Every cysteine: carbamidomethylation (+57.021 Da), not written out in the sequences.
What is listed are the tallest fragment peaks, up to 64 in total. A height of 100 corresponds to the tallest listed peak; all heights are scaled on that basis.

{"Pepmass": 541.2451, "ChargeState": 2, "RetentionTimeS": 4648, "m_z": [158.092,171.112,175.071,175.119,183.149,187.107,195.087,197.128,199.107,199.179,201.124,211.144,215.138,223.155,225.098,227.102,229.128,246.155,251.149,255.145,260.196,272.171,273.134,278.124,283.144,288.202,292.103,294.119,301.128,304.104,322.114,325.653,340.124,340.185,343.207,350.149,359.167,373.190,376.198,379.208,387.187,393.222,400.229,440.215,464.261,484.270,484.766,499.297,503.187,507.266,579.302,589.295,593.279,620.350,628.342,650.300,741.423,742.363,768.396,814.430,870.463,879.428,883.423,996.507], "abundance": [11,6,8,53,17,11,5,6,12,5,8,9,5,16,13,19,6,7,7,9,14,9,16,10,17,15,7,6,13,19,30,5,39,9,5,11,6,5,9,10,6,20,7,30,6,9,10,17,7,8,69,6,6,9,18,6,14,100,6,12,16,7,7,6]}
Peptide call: DSHYWFAR
Confidence: 0.99
PTMs: none; Formula: C51H64N14O13; Matched intensity: 50%; Bond coverage: 6 of 7; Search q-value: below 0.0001; Residues the ladder does not order: D1-S2
Explained peaks:
- 158.092: y1-NH3
- 175.071: a2
- 175.119: y1
- 225.098: int SH
- 229.128: y2-NH3
- 246.155: y2
- 273.134: int HY-CO
- 301.128: int HY
- 322.114: b3-H2O
- 340.124: b3
- 350.149: int YW
- 376.198: y3-NH3
- 393.222: y3
- 440.215: y6++
- 503.187: b4
- 579.302: y4
- 742.363: y5
- 879.428: y6

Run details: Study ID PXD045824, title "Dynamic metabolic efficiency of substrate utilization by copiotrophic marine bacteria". Organisms in this study: Alteromonas macleodii and Ruegeria pomeroyi DSS-3. Protease for the digest: trypsin. Instrument = Orbitrap Fusion.